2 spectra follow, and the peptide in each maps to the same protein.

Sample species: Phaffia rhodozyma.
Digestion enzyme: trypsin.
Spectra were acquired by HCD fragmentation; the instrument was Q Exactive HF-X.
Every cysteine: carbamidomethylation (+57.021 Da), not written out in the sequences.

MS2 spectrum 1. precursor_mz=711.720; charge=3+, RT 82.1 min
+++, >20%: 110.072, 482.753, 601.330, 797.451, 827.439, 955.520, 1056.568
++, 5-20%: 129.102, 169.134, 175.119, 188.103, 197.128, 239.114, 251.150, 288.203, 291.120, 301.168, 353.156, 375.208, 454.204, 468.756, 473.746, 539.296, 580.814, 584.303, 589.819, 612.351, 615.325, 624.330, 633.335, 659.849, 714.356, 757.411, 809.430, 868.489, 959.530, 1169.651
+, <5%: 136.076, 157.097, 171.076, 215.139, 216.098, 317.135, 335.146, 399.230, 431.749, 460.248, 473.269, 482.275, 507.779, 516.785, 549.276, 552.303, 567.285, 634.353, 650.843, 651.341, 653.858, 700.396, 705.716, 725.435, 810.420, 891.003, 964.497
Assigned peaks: imm H = 110.07 | PV-CO internal = 169.13 | y1 = 175.12 | a2 = 188.10 | PV internal = 197.13 | TL internal = 215.14 | b2 = 216.10 | TH internal = 239.11 | LH internal = 251.15 | y2 = 288.20 | y5++ = 301.17 | b3-H2O = 335.15 | b3 = 353.16 | y7++ = 399.23 | b4 = 454.20 | b8-H2O++ = 473.75 | b8++ = 482.75 | b9++ = 539.30 | b5-H2O = 549.28 | b5 = 567.29 | b10-H2O++ = 580.81 | y5-NH3 = 584.30 | b10++ = 589.82 | y5 = 601.33 | b11-H2O++ = 624.33 | b11++ = 633.34 | y12++ = 653.86 | b12-H2O++ = 659.85 | y6 = 700.40 | prec-H2O+++ = 705.72 | b6 = 714.36 | y7 = 797.45 | b7-H2O = 809.43 | b7-NH3 = 810.42 | b7 = 827.44 | y8 = 868.49 | y16++ = 891.00 | y9 = 955.52 | y17++ = 959.53 | b8 = 964.50 | y10 = 1056.57 | y11 = 1169.65
Putative peptide: NTHTLFLHLTSAPVPSEIR
Reliability: 99%

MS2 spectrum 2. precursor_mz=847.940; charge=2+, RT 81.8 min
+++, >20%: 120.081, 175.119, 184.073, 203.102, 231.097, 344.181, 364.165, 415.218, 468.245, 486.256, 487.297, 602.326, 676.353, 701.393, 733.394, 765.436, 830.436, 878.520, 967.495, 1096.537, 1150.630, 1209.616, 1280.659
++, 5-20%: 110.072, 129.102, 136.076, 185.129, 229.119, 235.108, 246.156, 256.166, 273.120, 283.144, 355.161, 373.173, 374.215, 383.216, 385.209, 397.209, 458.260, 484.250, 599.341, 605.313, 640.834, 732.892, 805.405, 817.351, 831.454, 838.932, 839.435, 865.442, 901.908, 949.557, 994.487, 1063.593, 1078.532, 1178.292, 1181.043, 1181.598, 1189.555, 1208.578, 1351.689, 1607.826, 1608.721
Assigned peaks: imm H = 110.07 | y1 = 175.12 | LA internal = 185.13 | a2 = 203.10 | EV internal = 229.12 | b2 = 231.10 | y2 = 246.16 | LAA internal = 256.17 | b3 = 344.18 | y3 = 374.22 | ELAA internal = 385.21 | b4-H2O = 397.21 | b4 = 415.22 | a5 = 458.26 | b5-H2O = 468.25 | y8++ = 484.25 | b5 = 486.26 | y4 = 487.30 | b6 = 599.34 | y5 = 602.33 | y10++ = 605.31 | y11++ = 640.83 | y12++ = 676.35 | y6 = 701.39 | y13++ = 732.89 | y7 = 830.44 | prec-H2O++ = 838.93 | prec-H2O++ isotope = 839.44 | b8 = 865.44 | y8 = 967.50 | b9 = 994.49 | y9-H2O = 1078.53 | y9 = 1096.54 | b11 = 1208.58 | y10 = 1209.62 | y11 = 1280.66 | y12 = 1351.69
Putative peptide: TELAAIEHEVDIQAR
Reliability: 99%

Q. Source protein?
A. Histidine biosynthesis trifunctional protein (A0A0F7SME1).

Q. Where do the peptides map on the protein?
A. NTHTLFLHLTSAPVPSEIR (131-149), TELAAIEHEVDIQAR (707-721).

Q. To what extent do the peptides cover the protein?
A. Sequence coverage: 34/865 residues, 4%.